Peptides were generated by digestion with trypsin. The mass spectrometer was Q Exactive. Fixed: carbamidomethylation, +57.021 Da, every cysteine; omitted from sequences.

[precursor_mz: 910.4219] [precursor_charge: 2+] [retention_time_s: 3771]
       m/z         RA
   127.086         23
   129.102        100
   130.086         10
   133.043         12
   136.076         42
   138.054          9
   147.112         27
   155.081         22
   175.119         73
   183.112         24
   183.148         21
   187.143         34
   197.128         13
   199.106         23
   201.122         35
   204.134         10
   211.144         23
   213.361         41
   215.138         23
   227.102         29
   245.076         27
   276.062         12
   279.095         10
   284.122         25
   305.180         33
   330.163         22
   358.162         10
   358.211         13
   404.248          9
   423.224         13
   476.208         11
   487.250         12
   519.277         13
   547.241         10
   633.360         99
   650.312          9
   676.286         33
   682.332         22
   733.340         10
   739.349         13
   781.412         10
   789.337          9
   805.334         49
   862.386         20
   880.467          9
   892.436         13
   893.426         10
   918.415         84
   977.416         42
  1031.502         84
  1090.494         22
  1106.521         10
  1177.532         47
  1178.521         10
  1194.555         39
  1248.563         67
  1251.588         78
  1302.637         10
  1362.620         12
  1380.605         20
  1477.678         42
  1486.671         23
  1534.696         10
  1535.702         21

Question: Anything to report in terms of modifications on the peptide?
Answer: No, nothing to report.

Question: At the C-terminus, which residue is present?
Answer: Arginine (R).

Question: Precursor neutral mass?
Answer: 1818.829 Da [(m/z − 1.00728) × 2].

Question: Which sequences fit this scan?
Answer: ADVGPEGYLLEENEER
Probability: 0.99
Other possibilities: nothing close

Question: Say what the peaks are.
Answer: 175.12 [y1] | 547.24 [y4] | 676.29 [y5] | 805.33 [y6] | 918.42 [y7] | 1031.50 [y8] | 1194.56 [y9] | 1251.59 [y10] | 1380.61 [y11] | 1477.68 [y12] | 739.35 [y12(2+)] | 1534.70 [y13] | 789.34 [b8] | 1177.53 [y9-17] | 1362.62 [y11-18] | 284.12 [internal GPE] | 519.28 [internal YLLE] | 136.08 [imm. Y]
Another precursor seems to contribute: TIDEIASIDENDESLR (2+), giving 215.14 [b2] | 330.16 [b3] | 862.39 [y7] | 977.42 [y8] | 1090.49 [y9] | 1248.56 [y11]